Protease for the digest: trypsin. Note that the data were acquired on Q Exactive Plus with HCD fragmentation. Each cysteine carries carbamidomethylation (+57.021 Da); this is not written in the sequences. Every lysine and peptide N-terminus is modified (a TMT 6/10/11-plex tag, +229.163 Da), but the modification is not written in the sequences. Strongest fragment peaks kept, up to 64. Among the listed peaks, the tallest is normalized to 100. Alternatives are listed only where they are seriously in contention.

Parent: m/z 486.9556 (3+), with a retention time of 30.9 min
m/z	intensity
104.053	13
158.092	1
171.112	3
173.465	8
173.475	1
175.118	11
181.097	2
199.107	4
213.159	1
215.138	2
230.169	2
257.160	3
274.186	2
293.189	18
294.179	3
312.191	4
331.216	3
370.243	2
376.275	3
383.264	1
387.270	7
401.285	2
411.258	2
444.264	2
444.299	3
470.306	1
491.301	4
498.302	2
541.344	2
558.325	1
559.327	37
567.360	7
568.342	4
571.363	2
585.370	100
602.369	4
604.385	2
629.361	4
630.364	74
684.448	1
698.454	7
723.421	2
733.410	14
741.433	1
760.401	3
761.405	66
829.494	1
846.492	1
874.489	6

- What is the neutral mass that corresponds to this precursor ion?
  First m/z − 1.00728, then × 3: 1457.845 Da.

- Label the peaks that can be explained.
  imm(M) (104.053), y1-NH3+ (158.092), internal-PT-CO (171.112), y1+ (175.118), internal-PT-H2O (181.097), internal-PT (199.107), internal-LV (213.159), internal-TL (215.138), cleaved tag (230.169), y2-NH3+ (257.160), y2+ (274.186), y5++ (293.189), internal-LPT-H2O (294.179), internal-LPT (312.191), b1+ (331.216), y3-NH3+ (370.243), y3+ (387.270), internal-PTLV (411.258), b2+ (444.299), y4-H2O+ (470.306), b3+ (559.327), y5-H2O+ (567.360), y5-NH3+ (568.342), y5+ (585.370), a4+ (602.369), b4+ (630.364), y6+ (698.454), a5+ (733.410), b5+ (761.405), y7+ (829.494), a6+ (846.492), b6+ (874.489)

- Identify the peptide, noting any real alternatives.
  TLDAMLPTLVR, probability 0.99

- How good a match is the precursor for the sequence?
  Computed m/z 486.9566, giving -2.0 ppm error.

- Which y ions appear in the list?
  y1, y2, y3, y5, y6 and y7.

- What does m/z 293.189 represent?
  Peak m/z 293.189 -> y5++: the last 5 residues (PTLVR), charge 2+.

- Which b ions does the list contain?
  b1, b2, b3, b4, b5 and b6.